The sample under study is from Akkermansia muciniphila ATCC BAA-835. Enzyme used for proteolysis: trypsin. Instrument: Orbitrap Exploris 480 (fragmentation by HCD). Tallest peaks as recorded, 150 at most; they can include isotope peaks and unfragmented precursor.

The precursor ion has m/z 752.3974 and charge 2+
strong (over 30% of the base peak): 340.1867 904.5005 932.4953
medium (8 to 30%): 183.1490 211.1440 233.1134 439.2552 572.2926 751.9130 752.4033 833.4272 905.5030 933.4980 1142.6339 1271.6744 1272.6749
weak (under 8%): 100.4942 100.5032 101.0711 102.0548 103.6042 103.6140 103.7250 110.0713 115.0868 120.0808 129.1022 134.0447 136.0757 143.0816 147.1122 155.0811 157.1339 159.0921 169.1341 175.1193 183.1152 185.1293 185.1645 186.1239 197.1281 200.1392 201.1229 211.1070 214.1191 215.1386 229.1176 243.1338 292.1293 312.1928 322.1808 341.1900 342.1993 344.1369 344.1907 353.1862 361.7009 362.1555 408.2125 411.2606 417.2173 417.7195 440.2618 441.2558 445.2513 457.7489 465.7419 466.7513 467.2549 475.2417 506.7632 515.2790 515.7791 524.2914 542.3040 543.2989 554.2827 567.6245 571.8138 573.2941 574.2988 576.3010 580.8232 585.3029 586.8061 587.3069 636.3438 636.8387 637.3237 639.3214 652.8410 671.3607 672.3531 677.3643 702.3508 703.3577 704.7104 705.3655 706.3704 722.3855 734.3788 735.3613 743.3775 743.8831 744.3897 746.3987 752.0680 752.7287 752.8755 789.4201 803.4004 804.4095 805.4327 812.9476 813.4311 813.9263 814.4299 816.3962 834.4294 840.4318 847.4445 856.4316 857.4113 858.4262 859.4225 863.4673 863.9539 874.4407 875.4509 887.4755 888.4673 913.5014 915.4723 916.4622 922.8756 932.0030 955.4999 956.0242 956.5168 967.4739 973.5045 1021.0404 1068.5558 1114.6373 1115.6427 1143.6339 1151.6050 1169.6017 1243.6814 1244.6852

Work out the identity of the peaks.
134.0447 = y1; 233.1134 = y2; 362.1555 = y3; 475.2417 = y4; 572.2926 = y5; 671.3607 = y6; 441.2558 = b5; 542.3040 = b6; 705.3655 = b7; 353.1862 = b7++; 833.4272 = b8; 417.2173 = b8++; 932.4953 = b9; 466.7513 = b9++; 515.2790 = b10++; 1142.6339 = b11; 571.8138 = b11++; 1271.6744 = b12; 636.3438 = b12++; 554.2827 = y5-H2O; 524.2914 = b6-H2O; 816.3962 = b8-NH3; 408.2125 = b8-H2O++; 915.4723 = b9-NH3; 457.7489 = b9-H2O++; 506.7632 = b10-NH3++; 677.3643 = b13-NH3++; 805.4327 = a8; 904.5005 = a9; 1114.6373 = a11; 1243.6814 = a12; 743.8831 = precursor-NH3++; 169.1341 = internal-VP-CO; 183.1490 = internal-PL-CO; 197.1281 = internal-VP; 201.1229 = internal-EV-CO; 211.1070 = internal-EV-H2O; 211.1440 = internal-PL; 214.1191 = internal-VGG; 215.1386 = internal-LE-CO; 229.1176 = internal-EV; 243.1338 = internal-LE; 292.1293 = internal-YQ; 340.1867 = internal-PLE; 439.2552 = internal-VPLE; 101.0711 = imm. Q; 102.0548 = imm. E; 136.0757 = imm. Y; 341.1900 = internal-PLE iso1; 417.7195 = b8++ iso1; 440.2618 = internal-VPLE iso1; 467.2549 = b9++ iso1; 515.7791 = b10++ iso1; 573.2941 = y5 iso1; 574.2988 = y5 iso2; 706.3704 = b7 iso1; 744.3897 = precursor-NH3++ iso1; 834.4294 = b8 iso1; 905.5030 = a9 iso1; 933.4980 = b9 iso1; 1115.6427 = a11 iso1; 1143.6339 = b11 iso1; 1244.6852 = a12 iso1; 1272.6749 = b12 iso1

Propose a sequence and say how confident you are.
RVGGATYQVPLEVD
Reliability: 99%